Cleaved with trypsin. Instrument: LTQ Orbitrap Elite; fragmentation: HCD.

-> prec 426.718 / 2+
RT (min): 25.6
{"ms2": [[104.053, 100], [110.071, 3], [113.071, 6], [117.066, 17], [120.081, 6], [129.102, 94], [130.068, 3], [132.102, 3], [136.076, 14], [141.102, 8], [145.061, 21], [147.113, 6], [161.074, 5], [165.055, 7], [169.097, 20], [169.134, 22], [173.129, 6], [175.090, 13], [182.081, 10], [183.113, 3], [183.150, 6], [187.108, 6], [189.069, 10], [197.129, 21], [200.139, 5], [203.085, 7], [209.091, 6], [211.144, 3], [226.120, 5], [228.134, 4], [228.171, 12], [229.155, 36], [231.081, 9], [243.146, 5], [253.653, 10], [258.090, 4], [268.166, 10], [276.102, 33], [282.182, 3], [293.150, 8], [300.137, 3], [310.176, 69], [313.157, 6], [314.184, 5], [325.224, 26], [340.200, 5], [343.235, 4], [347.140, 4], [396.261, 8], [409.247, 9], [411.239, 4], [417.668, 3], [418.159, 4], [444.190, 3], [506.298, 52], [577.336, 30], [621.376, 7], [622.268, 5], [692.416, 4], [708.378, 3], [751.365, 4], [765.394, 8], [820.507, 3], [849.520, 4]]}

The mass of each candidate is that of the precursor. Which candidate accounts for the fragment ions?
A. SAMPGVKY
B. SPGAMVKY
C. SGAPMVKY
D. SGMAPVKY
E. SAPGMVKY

D: SGMAPVKY.

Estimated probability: 99%
Fragment ions:
* 182.081 = y1
* 310.176 = y2
* 409.247 = y3
* 506.298 = y4
* 253.653 = y4^2
* 577.336 = y5
* 708.378 = y6
* 765.394 = y7
* 145.061 = b2
* 276.102 = b3
* 347.140 = b4
* 444.190 = b5
* 293.150 = y2-17
* 258.090 = b3-18
* 117.066 = a2
* 141.102 = int. AP-28
* 161.074 = int. GM-28
* 169.097 = int. AP
* 169.134 = int. PV-28
* 175.090 = int. MA-28
* 189.069 = int. GM
* 197.129 = int. PV
* 203.085 = int. MA
* 228.171 = int. VK
* 268.166 = int. APV
* 300.137 = int. MAP
* 325.224 = int. PVK
* 396.261 = int. APVK
* 104.053 = imm M
* 136.076 = imm Y